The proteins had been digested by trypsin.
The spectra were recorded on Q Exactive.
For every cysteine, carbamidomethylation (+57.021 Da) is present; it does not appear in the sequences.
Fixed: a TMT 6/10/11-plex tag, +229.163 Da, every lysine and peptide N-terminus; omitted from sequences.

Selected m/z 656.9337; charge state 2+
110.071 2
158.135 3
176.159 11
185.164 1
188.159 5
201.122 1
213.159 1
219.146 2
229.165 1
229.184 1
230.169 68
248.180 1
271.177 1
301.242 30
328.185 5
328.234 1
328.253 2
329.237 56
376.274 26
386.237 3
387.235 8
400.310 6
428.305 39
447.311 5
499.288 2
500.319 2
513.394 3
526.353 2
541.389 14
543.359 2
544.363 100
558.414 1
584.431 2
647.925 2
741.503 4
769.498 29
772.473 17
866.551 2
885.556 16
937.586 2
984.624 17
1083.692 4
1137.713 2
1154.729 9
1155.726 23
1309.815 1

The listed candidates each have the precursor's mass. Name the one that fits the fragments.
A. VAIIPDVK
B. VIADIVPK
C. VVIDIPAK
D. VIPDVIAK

Option C, VVIDIPAK.

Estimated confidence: almost certain
Peak assignments:
| m/z | ion |
|---|---|
| 544.363 | y3 |
| 230.169 | intact tag |
| 329.237 | b1 |
| 428.305 | b2 |
| 301.242 | a1 |
| 769.498 | b5 |
| 376.274 | y1 |
| 984.624 | y7 |
| 772.473 | y5 |
| 885.556 | y6 |
| 541.389 | b3 |
| 400.310 | a2 |
| 328.185 | internal VID |
| 447.311 | y2 |
| 741.503 | a5 |
| 513.394 | a3 |
| 647.925 | precursor-H2O++ |
| 937.586 | b7 |
| 866.551 | b6 |
| 526.353 | y3-H2O |
| 213.159 | internal VI |
| 185.164 | internal VI-CO |